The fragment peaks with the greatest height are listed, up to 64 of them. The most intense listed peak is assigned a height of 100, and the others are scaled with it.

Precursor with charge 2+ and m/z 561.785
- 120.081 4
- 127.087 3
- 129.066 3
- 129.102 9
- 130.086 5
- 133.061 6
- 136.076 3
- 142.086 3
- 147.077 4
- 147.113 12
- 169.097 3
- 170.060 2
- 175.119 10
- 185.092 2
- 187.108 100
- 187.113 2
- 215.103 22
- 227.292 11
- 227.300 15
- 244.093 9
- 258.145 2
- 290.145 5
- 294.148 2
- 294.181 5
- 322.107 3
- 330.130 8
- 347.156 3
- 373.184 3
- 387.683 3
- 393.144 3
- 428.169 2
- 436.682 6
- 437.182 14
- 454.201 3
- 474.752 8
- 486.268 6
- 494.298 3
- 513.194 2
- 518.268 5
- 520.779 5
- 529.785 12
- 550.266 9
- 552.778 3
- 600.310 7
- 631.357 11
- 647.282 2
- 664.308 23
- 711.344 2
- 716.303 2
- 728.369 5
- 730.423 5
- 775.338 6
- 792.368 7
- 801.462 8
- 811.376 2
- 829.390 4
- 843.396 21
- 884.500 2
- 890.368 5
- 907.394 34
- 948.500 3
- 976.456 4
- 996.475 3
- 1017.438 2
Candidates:
* SSM[Oxidation]AVHSLFK [99%]
Mods: oxidation on M3
Chemical formula: C49H79N13O15S
Monoisotopic mass: 1121.5539 Da
Intensity explained: 25%
From protein: CD109 antigen (CD109, Q6YHK3)
Protein positions: 452-461
Precursor neutral mass: 1121.555 Da
Order not fixed by the main ion series: none
Fragment ions:
147.113: y1
294.181: y2
494.298: y4
631.357: y5
730.423: y6
801.462: y7
948.500: y8
474.752: y8 2+
518.268: y9 2+
322.107: b3
393.144: b4
716.303: b7
829.390: b8
976.456: b9
129.102: y1-H2O
130.086: y1-NH3
884.500: y8-CH4SO
486.268: y9-CH4SO 2+
811.376: b8-H2O
147.077: a2
529.785: prec-CH4SO 2+
552.778: prec-H2O 2+
120.081: imm(F)
Probable co-eluting peptide: DVDQNLM[Oxidation]DR (2+, m/z 561.25): y1 175.119, b2 215.103, y2 290.145, b3 330.130, y3 437.182, y4 550.266, y5 664.308, y6 792.368, y7 907.394

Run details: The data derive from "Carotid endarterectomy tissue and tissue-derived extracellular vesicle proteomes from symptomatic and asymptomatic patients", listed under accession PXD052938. Organism: Homo sapiens. Proteolysis: trypsin. Run on Orbitrap Exploris 480, fragmented with HCD.